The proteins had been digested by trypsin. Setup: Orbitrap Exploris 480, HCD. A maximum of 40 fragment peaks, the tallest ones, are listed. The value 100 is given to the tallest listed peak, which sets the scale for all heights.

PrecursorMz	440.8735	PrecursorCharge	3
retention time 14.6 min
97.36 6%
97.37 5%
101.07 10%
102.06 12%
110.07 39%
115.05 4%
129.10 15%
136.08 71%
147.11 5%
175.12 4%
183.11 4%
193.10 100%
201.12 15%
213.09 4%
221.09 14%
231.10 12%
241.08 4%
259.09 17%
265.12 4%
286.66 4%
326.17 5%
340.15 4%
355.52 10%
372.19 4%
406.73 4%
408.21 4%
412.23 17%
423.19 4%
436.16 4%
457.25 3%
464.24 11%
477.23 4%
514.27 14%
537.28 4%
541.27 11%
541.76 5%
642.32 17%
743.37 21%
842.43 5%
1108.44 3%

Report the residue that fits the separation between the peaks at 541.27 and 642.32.
The gap comes to 101.05. The residue that fits is threonine (T), residue mass 101.05.

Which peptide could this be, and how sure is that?
1) GYEEVTTEAGHK (prob. 99%)

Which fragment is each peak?
147.11 -> y1, 412.23 -> y4, 541.27 -> y5, 642.32 -> y6, 743.37 -> y7, 372.19 -> y7++, 842.43 -> y8, 221.09 -> b2, 129.10 -> y1-H2O, 477.23 -> y9-H2O++, 541.76 -> y10-H2O++, 193.10 -> a2, 183.11 -> VT-H2O internal, 201.12 -> VT internal, 213.09 -> TE-H2O internal, 231.10 -> TE internal, 241.08 -> EE-H2O internal, 259.09 -> EE internal, 102.06 -> E immonium, 110.07 -> H immonium, 136.08 -> Y immonium

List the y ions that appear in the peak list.
y1, y4, y5, y6, y7 and y8.

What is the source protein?
Small ribosomal subunit protein uS8 (rpsH, A1B041), residues 48 to 59.

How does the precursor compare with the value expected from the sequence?
We calculate m/z 440.8737, so the error is -0.5 ppm.